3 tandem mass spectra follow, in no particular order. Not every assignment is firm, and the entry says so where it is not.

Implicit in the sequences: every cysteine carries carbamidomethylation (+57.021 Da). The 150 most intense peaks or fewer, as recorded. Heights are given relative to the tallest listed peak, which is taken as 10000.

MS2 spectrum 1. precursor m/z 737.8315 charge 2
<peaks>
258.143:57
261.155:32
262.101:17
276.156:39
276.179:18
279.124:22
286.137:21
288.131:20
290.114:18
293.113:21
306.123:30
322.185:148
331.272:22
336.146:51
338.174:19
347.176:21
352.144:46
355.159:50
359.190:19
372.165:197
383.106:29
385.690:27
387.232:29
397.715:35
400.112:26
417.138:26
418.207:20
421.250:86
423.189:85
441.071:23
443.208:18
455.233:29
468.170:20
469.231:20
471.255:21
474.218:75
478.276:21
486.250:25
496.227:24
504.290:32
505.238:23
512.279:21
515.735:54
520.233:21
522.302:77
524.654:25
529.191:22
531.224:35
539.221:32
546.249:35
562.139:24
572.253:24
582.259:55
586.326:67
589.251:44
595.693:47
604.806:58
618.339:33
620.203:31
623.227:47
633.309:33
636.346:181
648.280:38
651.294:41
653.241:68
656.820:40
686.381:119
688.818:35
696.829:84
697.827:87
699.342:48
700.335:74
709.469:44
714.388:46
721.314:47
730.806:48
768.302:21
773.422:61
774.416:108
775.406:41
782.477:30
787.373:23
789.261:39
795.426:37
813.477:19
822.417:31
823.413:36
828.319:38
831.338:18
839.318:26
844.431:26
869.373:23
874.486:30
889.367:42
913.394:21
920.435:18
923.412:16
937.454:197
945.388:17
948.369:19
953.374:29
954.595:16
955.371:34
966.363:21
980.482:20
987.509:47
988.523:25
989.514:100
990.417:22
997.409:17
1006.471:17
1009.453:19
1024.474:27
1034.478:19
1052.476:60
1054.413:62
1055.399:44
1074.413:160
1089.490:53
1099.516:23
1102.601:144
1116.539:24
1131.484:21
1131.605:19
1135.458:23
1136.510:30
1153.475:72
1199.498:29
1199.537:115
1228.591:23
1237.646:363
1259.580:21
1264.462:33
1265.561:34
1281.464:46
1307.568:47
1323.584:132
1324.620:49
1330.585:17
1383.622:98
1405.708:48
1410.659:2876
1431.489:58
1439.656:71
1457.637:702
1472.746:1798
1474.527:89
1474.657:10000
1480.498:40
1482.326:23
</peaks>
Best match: HGIITNWDDM(ox)EK
Conf.: likely, 70%
Alternative assignments: none found
Identified fragments: 1474.657 -> prec, 937.454 -> b8, 636.346 -> b6, 1199.537 -> b10, 421.250 -> b4, 423.189 -> y3, 522.302 -> b5, 474.218 -> y4-CH4SO, 653.241 -> y5, 1054.413 -> y8, 1052.476 -> b9, 258.143 -> y2-H2O, 589.251 -> y5-CH4SO, 889.367 -> y7-CH4SO, 276.156 -> y2, 618.339 -> b6-H2O, 504.290 -> b5-H2O, 822.417 -> b7, 953.374 -> y7, 839.318 -> y6, 990.417 -> y8-CH4SO, 469.231 -> b8²⁺, 1034.478 -> b9-H2O, 359.190 -> y3-CH4SO, 920.435 -> b8-NH3

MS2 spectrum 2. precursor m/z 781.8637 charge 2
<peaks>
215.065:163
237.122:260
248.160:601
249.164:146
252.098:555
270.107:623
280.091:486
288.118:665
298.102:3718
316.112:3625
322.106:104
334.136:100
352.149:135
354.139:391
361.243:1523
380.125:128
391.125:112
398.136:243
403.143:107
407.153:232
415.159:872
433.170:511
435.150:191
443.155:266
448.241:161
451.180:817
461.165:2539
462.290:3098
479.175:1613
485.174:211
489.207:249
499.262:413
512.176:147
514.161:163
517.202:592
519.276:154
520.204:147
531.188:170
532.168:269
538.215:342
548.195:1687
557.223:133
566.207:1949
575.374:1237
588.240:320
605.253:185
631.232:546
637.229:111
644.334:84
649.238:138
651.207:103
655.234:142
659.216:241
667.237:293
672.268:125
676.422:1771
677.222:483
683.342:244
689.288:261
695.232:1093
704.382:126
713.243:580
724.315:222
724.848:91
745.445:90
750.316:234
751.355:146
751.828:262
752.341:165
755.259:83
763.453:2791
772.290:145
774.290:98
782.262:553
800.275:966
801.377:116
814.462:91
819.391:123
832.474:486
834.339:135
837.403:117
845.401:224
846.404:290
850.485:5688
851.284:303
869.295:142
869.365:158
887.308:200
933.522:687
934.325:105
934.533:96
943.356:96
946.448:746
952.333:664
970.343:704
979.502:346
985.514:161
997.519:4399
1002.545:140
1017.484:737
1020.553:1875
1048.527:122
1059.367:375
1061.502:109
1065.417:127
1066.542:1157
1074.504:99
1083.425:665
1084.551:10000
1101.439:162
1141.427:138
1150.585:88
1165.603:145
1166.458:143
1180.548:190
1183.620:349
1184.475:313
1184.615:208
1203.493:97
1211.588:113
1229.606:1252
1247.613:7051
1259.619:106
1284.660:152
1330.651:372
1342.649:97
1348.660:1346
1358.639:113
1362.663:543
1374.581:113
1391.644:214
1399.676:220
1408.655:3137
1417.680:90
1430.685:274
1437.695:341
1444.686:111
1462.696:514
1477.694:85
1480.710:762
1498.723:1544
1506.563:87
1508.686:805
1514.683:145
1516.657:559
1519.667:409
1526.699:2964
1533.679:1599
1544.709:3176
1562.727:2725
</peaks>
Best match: DSTYS(fo)MSSTLTLTK
Conf.: long shot, 35%
Alternative assignments: DS(fo)TYSMSSTLTLTK - long shot, 25%; DST(fo)YSMSSTLTLTK - long shot, 20%; (fo)-DSTYSMSSTLTLTK - long shot, 5%
The fragments leave the site open.
Identified fragments under the best match: 850.485 -> y8, 462.290 -> y4, 763.453 -> y7, 1562.727 -> prec, 676.422 -> y6, 361.243 -> y3, 575.374 -> y5, 695.232 -> b6-H2O, 800.275 -> b7, 970.343 -> b9-H2O, 1083.425 -> b10-H2O, 248.160 -> y2, 713.243 -> b6, 832.474 -> y8-H2O, 1184.475 -> b11-H2O, 887.308 -> b8, 1101.439 -> b10, 249.164 -> y2 isotope, 869.295 -> b8-H2O, 352.149 -> int(STY), 1259.619 -> y11, 334.136 -> int(STY-H2O), 1342.649 -> y12-H2O, 745.445 -> y7-H2O

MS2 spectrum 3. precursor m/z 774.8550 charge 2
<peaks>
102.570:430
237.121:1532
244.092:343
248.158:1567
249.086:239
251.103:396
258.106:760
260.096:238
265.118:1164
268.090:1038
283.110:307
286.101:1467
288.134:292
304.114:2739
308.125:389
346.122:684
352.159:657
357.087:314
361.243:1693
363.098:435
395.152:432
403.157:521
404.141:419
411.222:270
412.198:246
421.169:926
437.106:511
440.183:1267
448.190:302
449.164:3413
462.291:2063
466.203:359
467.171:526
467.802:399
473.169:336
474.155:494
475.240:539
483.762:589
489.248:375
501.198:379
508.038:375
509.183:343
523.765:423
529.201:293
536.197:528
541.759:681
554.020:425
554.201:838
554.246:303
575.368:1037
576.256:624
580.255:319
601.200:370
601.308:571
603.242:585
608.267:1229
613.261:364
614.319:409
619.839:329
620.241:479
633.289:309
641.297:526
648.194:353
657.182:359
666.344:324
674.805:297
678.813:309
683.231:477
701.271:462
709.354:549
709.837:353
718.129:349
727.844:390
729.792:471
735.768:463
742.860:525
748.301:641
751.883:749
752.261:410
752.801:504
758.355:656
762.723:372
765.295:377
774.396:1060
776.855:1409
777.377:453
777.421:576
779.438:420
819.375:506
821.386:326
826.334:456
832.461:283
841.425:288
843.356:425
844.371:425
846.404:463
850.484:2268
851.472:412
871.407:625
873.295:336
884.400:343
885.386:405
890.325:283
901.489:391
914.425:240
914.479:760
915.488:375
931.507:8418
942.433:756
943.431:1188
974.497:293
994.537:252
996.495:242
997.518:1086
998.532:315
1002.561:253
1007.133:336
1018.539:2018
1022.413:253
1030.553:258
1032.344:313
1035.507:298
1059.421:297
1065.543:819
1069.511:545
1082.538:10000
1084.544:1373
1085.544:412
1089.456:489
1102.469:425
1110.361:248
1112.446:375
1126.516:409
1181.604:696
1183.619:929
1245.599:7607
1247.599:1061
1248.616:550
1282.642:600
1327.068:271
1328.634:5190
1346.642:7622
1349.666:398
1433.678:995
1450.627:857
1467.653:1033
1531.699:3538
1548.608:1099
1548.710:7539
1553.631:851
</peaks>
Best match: DSTYSMSS(fo)TLSLTK
Conf.: long shot, 30%
Alternative assignments: DSTYSMSSTLS(fo)LTK - long shot, 30%; DSTYSMSST(fo)LSLTK - long shot, 20%
The fragments leave the site open.
Identified fragments under the best match: 1082.538 -> y10, 1346.642 -> y12, 1245.599 -> y11, 1548.710 -> prec, 1328.634 -> y12-H2O, 449.164 -> b4-H2O, 304.114 -> b3, 361.243 -> y3, 248.158 -> y2, 286.101 -> b3-H2O, 1433.678 -> y13, 554.201 -> b5, 777.421 -> y7, 536.197 -> b5-H2O, 467.171 -> b4, 489.248 -> y9-H2O²⁺

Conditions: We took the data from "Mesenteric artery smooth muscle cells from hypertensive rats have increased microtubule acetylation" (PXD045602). The sample originates from Rattus norvegicus. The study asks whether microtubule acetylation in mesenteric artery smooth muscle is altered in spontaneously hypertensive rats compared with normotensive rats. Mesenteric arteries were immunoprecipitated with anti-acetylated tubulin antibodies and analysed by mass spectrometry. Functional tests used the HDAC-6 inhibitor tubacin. Protease for the digest: trypsin. Tandem mass spectra were obtained on timsTOF Pro. Peaks come from MaxQuant's processed lists, in which most multiply charged fragments are given as 1+.